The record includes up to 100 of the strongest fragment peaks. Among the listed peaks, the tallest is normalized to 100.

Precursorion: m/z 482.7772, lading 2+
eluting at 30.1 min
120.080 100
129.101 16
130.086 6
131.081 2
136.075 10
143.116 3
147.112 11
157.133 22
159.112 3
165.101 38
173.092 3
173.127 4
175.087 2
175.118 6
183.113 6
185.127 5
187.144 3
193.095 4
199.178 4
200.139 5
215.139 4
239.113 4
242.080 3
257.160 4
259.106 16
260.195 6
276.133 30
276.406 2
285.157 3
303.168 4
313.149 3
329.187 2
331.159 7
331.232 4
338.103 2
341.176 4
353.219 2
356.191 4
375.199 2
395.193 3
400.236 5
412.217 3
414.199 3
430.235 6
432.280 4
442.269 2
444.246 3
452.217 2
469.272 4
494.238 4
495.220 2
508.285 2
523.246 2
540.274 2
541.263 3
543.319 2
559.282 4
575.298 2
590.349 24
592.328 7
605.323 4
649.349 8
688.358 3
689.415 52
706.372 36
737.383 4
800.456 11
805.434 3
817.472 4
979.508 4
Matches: {"FQVGTTALK": "near certain"}
Mods: none; Formula: C44H73N11O13; Error: +0.9 ppm; From protein: Zinc finger protein sdc-1 (sdc-1, P24349); Protein positions: 608-616; Observed mass: 963.540 Da; Residues the ladder does not order: G4-T5
Peak labels:
- 120.080: imm(F)
- 129.101: y1-18
- 130.086: y1-17
- 147.112: y1
- 157.133: internal-AL-28
- 173.092: internal-TA
- 185.127: internal-AL
- 259.106: b2-17
- 260.195: y2
- 276.133: b2
- 285.157: internal-QVG
- 331.159: internal-GTTA
- 331.232: y3
- 375.199: b3
- 400.236: y8-18(2+)
- 432.280: y4
- 590.349: y6
- 689.415: y7
- 800.456: y8-17
- 817.472: y8

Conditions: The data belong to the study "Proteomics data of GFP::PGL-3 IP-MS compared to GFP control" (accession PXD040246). The sample was taken from Caenorhabditis elegans. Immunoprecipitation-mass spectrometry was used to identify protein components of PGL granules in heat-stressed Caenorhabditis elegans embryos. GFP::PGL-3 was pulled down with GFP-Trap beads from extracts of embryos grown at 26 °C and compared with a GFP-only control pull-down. Cleavage enzyme: trypsin. The spectra come from Orbitrap Exploris 480, and fragmentation was by HCD.